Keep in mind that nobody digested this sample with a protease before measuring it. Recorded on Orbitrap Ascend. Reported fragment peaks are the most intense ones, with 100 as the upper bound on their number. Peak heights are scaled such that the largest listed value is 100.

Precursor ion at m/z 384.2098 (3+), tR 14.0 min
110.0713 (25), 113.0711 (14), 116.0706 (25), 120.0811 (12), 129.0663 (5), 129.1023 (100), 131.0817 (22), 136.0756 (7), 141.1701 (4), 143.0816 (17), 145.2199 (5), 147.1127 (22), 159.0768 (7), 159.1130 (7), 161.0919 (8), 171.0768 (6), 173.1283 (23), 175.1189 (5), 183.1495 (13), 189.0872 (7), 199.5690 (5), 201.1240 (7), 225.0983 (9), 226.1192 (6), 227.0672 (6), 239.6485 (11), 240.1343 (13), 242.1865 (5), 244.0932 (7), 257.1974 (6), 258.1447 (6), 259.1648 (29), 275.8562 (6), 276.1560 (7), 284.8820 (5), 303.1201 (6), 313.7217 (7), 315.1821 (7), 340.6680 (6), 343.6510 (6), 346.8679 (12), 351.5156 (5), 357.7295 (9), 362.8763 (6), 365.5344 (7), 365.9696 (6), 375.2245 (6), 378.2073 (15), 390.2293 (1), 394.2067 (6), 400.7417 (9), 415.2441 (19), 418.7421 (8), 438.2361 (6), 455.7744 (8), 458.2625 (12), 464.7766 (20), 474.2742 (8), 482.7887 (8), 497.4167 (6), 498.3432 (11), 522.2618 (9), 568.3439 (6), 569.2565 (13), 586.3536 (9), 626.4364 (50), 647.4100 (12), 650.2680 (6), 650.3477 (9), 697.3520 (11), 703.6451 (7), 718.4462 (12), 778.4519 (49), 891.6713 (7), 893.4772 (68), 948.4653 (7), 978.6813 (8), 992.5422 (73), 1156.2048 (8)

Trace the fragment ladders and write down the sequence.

Converting the precursor at m/z 384.2098 (3+) to neutral mass gives 1149.608 Da.

The y ions, taken from the C-terminus, build up from water plus a proton (19.018):
y1 147.1127: +128.0949 = K
y2 276.1560: +129.0433 = E
y3 375.2245: +99.0685 = V
y4 522.2618: +147.0373 = M(+15.99)
y5 650.3477: +128.0859 = K
y6 778.4519: +128.1042 = K
y7 893.4772: +115.0253 = D
y8 992.5422: +99.0650 = V
The last y ion falls 158.07 short of MH+, which corresponds to possibly A + S, or G + T (order not shown)

Reading from the N-terminal end, the b series starts at a proton (1.007):
b2 159.0768: +158.0695 = possibly A + S, or G + T (order not shown)
b3 258.1447: +99.0679 = V

Result: [158.0695 Da]VDKKM[Oxidation]VEK, incomplete where a mass is shown.

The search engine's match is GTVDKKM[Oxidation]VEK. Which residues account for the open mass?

Gap 158.0695 -> GT (158.069)
The peptide's calculated mass is 1149.606 Da.

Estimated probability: 99%
Marked peaks:
y1+ 147.11
y2+ 276.16
y3+ 375.22
y4+ 522.26
y5+ 650.35
y6+ 778.45
y7+ 893.48
y8+ 992.54
b2+ 159.08
b3+ 258.14
b6++ 315.18
b8++ 438.24
y1-H2O+ 129.10
y4-CH4SO+ 458.26
y5-CH4SO+ 586.35
b3-H2O+ 240.13
a2+ 131.08
precursor-CH4SO+++ 362.88
precursor-H2O+++ 378.21